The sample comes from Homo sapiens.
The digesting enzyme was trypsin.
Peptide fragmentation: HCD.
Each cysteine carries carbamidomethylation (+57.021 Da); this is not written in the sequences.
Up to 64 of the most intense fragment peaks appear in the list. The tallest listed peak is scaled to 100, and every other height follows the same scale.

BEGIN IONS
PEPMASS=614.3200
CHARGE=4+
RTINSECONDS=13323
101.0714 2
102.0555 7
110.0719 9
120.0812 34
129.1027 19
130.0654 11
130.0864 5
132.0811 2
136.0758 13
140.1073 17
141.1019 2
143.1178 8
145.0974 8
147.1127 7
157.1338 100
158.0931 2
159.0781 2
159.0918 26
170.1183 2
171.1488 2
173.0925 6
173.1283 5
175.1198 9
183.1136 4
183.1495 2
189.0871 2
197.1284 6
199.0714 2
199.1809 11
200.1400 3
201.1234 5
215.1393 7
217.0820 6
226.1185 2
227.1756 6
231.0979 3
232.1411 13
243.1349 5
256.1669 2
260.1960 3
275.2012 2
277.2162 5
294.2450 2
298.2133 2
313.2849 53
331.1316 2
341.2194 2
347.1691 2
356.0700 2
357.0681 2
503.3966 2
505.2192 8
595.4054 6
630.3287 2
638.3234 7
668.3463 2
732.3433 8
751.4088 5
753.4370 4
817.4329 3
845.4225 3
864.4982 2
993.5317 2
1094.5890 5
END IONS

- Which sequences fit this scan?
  {"RSM[Oxidation]NINLWSEITELLYKDGR": "high"}

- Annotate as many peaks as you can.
  - y4+++, 159.0918
- y2+, 232.1411
- Y immonium, 136.0758
- y1+, 175.1198
- b6+, 732.3433
- b4+, 505.2192
- y5+, 638.3234
- E immonium, 102.0555
- y6+, 751.4088
- y9+, 1094.5890
- b7+, 845.4225
- a7+, 817.4329
- b6-CH4SO+, 668.3463
- y7+, 864.4982
- y3+, 347.1691
- y1-NH3+, 158.0931
- y8+, 993.5317
- int INL, 341.2194

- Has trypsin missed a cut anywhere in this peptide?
  Yes; the enzyme missed 2, after R1 and K17.

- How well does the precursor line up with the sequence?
  The calculated value is m/z 614.3166, and the resulting error is +5.5 ppm.

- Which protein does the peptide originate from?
  Leucine-rich PPR motif-containing protein, mitochondrial (LRPPRC, P42704), residues 550 to 569.

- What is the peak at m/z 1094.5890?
  m/z 1094.5890 is labelled y9+, which refers to the last 9 residues (TELLYKDGR), charge 1+.